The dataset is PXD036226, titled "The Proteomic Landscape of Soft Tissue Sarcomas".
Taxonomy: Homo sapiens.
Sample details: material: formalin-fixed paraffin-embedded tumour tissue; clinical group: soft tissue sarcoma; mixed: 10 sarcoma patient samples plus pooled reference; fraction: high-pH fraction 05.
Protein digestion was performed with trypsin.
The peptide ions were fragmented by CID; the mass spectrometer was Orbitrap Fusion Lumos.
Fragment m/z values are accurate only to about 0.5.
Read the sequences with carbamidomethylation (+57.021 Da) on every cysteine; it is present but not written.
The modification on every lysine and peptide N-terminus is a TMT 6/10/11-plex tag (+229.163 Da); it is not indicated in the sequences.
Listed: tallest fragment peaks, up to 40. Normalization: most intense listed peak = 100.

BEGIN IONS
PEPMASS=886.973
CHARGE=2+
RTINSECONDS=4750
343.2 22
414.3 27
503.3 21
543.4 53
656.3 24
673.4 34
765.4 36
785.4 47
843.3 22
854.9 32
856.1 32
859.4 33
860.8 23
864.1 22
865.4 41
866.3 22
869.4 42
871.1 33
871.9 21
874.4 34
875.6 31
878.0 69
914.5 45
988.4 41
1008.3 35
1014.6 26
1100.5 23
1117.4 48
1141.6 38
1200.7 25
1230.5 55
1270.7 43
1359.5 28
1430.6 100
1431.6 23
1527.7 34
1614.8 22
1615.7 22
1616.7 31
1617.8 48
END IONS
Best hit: IAQ(deam)LEEQVEQEAR
Confidence: very strong
Elemental formula: C72[13C]4H126N19[15N]O28
Explained intensity: 57%
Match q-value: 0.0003
Measured neutral mass: 1771.931 Da
Order taken from the database: Q7-V8, Q10-E11, A12-R13
Fragment assignments: {"b1+": 343.2, "b2+": 414.3, "y4+": 503.3, "b3+": 543.4, "b4+": 656.3, "b5+": 785.4, "y7+": 859.4, "p-H2O++": 878.0, "b6+": 914.5, "y8+": 988.4, "a7+": 1014.6, "y9-NH3+": 1100.5, "y9+": 1117.4, "b8+": 1141.6, "y10+": 1230.5, "b9+": 1270.7, "y11+": 1359.5, "y12+": 1430.6, "y12+ M+1": 1431.6, "b11+": 1527.7}